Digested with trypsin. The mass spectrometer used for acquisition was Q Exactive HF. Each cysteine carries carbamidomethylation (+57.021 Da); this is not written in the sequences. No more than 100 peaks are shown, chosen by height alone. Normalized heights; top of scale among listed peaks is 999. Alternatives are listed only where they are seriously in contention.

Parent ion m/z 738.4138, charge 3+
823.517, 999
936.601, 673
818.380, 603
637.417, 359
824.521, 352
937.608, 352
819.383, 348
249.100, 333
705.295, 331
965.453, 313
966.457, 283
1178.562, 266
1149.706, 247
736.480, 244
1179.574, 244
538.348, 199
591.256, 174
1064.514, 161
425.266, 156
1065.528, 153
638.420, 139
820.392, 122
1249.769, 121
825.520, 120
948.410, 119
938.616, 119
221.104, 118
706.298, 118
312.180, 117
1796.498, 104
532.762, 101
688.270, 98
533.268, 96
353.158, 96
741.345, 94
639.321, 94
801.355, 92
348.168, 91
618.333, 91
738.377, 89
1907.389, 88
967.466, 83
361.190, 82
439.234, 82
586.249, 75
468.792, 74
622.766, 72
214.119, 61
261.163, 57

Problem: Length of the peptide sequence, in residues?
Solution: Length: 19 residues.

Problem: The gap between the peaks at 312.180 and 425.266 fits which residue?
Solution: Gap 113.086: leucine or isoleucine (L/I), residue mass 113.084.

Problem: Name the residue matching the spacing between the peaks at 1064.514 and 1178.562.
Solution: The gap amounts to 114.048; the matching residue is asparagine (N) at residue mass 114.043.

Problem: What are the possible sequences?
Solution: [Gln->pyro-Glu]-QHVNENLFVNVLSVVILHR
Confidence in the match: firm, 99%

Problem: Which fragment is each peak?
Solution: 823.517 = y7, 936.601 = y8, 818.380 = b7, 637.417 = y5, 824.521 = y7 iso1, 937.608 = y8 iso1, 819.383 = b7 iso1, 249.100 = b2, 705.295 = b6, 965.453 = b8, 966.457 = b8 iso1, 1178.562 = b10, 1149.706 = y10, 736.480 = y6, 1179.574 = b10 iso1, 538.348 = y4, 591.256 = b5, 1064.514 = b9, 425.266 = y3, 638.420 = y5 iso1, 820.392 = b7 iso2, 825.520 = y7 iso2, 948.410 = b8-NH3, 938.616 = y8 iso2, 221.104 = a2, 706.298 = b6 iso1, 312.180 = y2, 532.762 = b9 2+, 688.270 = b6-NH3, 533.268 = b9 2+ iso1, 353.158 = b6 2+, 639.321 = b11 2+, 801.355 = b7-NH3, 348.168 = b3, 967.466 = b8 iso2, 361.190 = int. FVN, 214.119 = int. VN, 261.163 = y4-NH3 2+

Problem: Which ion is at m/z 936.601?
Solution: m/z 936.601 represents y8, namely the last 8 residues (LSVVILHR), charge 1+.

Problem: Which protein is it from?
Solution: Acidic juvenile hormone-suppressible protein 1 (LOC113516266, A0ABM3N002), residues 132 to 150; the same sequence is also encoded elsewhere (other genes: 1).

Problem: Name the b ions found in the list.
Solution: b2, b3, b5, b6, b7, b8, b9, b10 and b11.

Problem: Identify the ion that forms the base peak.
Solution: Ion: y7. m/z: 823.517. Corresponds to the last 7 residues (SVVILHR), charge 1+.